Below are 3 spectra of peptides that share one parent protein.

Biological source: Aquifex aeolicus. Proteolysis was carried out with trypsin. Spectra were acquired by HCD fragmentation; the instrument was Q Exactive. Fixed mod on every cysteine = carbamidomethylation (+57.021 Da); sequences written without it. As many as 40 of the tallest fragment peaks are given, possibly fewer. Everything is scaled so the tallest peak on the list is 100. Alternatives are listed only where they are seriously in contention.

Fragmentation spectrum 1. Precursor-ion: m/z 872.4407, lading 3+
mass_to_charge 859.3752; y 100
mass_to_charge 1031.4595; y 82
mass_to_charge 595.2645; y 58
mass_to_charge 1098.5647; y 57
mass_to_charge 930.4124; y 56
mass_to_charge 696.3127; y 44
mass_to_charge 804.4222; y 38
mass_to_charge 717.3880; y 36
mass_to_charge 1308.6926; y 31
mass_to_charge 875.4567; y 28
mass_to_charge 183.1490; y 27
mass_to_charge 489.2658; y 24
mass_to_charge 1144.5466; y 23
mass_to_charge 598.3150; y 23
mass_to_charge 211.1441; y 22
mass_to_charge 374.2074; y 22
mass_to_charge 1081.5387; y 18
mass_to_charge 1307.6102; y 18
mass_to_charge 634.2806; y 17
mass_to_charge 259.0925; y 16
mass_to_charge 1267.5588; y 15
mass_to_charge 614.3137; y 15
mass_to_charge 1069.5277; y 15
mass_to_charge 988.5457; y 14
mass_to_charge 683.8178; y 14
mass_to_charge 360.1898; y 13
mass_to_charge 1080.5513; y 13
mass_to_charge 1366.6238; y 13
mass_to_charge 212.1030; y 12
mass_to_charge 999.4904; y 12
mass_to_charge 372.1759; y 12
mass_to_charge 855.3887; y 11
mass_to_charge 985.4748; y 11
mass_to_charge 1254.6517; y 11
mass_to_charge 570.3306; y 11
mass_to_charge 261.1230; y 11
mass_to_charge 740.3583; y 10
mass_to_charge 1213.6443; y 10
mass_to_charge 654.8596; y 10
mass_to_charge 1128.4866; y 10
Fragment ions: y4 (595.2645); y5 (696.3127); y6 (859.3752); y7 (930.4124); y8 (1031.4595); y9 (1144.5466); y10 (1307.6102); b2 (259.0925); b3 (372.1759); b8 (985.4748); b9 (1098.5647); b10++ (598.3150); b11 (1308.6926); b11++ (654.8596); b9-H2O (1080.5513); b9-NH3 (1081.5387); int LP-CO (183.1490); int LP (211.1441); int PIY (374.2074)
Sequence: EEILKEENLPIYLTAYTPCYR
P(correct): 99%
Not ruled out: n/a

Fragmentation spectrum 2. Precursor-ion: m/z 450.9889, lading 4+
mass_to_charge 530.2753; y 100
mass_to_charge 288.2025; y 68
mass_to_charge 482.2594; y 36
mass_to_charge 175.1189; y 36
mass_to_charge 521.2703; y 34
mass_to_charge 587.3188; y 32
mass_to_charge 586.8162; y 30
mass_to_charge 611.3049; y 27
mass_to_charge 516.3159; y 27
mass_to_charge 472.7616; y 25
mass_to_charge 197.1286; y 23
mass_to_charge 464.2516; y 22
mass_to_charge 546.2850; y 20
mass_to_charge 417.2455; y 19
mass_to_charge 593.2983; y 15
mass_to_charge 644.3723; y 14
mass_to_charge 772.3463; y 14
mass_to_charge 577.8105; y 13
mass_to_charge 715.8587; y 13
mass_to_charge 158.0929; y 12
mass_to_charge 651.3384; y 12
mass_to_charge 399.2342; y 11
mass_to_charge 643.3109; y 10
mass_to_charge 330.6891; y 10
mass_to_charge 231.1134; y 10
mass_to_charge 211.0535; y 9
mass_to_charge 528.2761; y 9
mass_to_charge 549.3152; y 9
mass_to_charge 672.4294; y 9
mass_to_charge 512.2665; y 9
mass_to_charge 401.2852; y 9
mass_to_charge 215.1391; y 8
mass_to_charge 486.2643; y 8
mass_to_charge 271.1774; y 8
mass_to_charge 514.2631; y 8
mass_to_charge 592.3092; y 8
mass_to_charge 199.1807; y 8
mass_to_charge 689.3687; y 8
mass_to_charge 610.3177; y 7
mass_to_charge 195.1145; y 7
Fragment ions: y1 (175.1189); y2 (288.2025); y3 (417.2455); y4 (546.2850); y7++ (472.7616); y8++ (530.2753); y9++ (586.8162); y10++ (651.3384); y11++ (715.8587); y1-NH3 (158.0929); y2-NH3 (271.1774); y3-H2O (399.2342); y4-H2O (528.2761); y7-NH3++ (464.2516); y8-H2O++ (521.2703); y9-H2O++ (577.8105); b4-H2O (482.2594); b5-H2O (611.3049); a2 (215.1391); int EIDR (514.2631); y9++ M+1 (587.3188)
Sequence: ELKEEIDRLEEELR
P(correct): 99%
Not ruled out: n/a

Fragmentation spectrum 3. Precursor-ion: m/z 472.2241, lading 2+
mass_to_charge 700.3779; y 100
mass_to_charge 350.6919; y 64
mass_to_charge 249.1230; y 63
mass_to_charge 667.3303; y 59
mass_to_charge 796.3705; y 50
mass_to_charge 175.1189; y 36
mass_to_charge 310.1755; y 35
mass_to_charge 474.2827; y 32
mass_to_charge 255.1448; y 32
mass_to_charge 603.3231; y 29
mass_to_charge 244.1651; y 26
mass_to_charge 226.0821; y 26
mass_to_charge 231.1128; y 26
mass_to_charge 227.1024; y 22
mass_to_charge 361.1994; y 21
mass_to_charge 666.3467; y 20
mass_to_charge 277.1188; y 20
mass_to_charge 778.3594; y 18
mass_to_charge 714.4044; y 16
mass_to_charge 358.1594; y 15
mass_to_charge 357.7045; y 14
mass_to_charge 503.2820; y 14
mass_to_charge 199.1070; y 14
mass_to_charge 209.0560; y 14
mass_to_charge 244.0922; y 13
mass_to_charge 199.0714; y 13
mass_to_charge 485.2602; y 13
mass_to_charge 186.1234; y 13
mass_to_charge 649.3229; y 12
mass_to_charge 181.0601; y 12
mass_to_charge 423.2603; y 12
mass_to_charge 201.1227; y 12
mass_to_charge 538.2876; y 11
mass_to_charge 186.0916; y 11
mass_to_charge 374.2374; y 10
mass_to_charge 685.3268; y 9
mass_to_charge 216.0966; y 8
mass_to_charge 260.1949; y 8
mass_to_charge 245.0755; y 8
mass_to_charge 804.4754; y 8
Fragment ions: y2 (310.1755); y3 (423.2603); y4 (538.2876); y5 (667.3303); y6 (796.3705); b2 (277.1188); y5-H2O (649.3229); y6-H2O (778.3594); a2 (249.1230); int EDL (358.1594)
Sequence: FEEDLYK
P(correct): 99%
Not ruled out: n/a

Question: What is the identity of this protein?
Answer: Serine--tRNA ligase (serS, O66647).

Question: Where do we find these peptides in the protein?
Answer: ELKEEIDRLEEELR (79-92), FEEDLYK (214-220), EEILKEENLPIYLTAYTPCYR (242-262).

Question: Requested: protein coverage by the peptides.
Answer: The protein has 425 residues and they cover 42 of them (10%).